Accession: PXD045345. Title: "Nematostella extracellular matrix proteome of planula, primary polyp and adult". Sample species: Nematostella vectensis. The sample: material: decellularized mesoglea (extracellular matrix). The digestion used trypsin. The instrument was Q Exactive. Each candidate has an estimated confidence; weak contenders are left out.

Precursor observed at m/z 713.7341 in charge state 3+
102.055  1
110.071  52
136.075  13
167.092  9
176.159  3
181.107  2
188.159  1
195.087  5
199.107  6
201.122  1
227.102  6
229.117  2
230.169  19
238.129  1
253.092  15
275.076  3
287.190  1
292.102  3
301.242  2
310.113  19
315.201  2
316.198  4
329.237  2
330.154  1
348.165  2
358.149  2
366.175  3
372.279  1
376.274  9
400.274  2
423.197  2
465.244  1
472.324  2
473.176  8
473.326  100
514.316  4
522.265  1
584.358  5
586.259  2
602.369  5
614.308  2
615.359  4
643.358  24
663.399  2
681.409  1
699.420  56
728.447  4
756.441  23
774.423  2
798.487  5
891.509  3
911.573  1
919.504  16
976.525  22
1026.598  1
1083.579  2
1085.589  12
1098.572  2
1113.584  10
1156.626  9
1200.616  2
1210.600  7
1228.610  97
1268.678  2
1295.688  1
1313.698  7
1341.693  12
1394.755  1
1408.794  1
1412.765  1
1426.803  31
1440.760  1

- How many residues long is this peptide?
  Number of residues: 15.

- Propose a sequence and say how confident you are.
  {"[+229.1629]-GLNELYGHDLVPEPK[+229.1629]": "very high"}

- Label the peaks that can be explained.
  473.326: y2
1228.610: b9
699.420: y4
110.071: immonium H
643.358: b4
756.441: b5
976.525: b7
230.169: cleaved tag
310.113: int GHD
919.504: b6
253.092: int HD
136.075: immonium Y
1341.693: b10
1085.589: a8
1113.584: b8
167.092: int GH-CO
376.274: y1
473.176: int YGHD
1210.600: b9-H2O
1313.698: a10
227.102: int PE
199.107: int PE-CO
798.487: y5
195.087: int GH
602.369: y3
584.358: y3-H2O
514.316: b3
728.447: a5
615.359: a4
891.509: a6
366.175: int HDL
423.197: int GHDL
400.274: b2
358.149: int YGH
1200.616: a9
229.117: int DL
287.190: b1
1440.760: b11
911.573: y6
102.055: immonium E
1412.765: a11
1026.598: y7
465.244: int HDLV
372.279: a2
201.122: int DL-CO
681.409: y4-H2O

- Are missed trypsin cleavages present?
  None present.

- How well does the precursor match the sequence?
  Referenced to the computed m/z of 713.7332, the error is +1.3 ppm.